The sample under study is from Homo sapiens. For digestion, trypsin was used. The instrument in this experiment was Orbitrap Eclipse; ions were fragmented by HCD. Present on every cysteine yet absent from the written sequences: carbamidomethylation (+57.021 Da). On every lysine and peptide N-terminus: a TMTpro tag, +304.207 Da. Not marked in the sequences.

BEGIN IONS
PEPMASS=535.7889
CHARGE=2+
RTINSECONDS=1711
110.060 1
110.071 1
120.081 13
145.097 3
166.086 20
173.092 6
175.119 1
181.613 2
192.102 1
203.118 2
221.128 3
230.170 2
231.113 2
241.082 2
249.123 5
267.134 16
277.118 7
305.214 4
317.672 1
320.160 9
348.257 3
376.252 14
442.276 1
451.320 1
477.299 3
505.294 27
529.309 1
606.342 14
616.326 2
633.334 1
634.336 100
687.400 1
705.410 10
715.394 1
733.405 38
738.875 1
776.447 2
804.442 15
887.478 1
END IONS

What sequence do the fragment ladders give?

The precursor m/z of 535.7889 at charge 2+ translates to a neutral mass of 1069.563 Da.

The b series is read from the N-terminus and starts from a proton (1.007):
b1 376.252: +375.245 = A with the terminal +304.21
b2 505.294: +129.042 = E
b3 634.336: +129.042 = E
b4 733.405: +99.069 = V
b5 804.442: +71.037 = A
Between the last b ion and the whole peptide (MH+ - H2O): 248.12 = a gap that fits F + T (order open)

These singly charged ions give only part of the sequence: AEEVA<248.12>.

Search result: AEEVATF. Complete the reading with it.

The gap of 248.12 is TF, calculated 248.116.
Peptide mass: 1069.562 Da (calculated).

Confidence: 99%
Fragment annotation:
imm F: 120.08
internal-AT-CO: 145.10
y1: 166.09
internal-AT: 173.09
y2-H2O: 249.12
y2: 267.13
tag ion: 305.21
y3-H2O: 320.16
a1: 348.26
b1: 376.25
a2: 477.30
b2: 505.29
a3: 606.34
b3-H2O: 616.33
b3: 634.34
a4: 705.41
b4-H2O: 715.39
b4: 733.41
a5: 776.45
b5: 804.44
b6-H2O: 887.48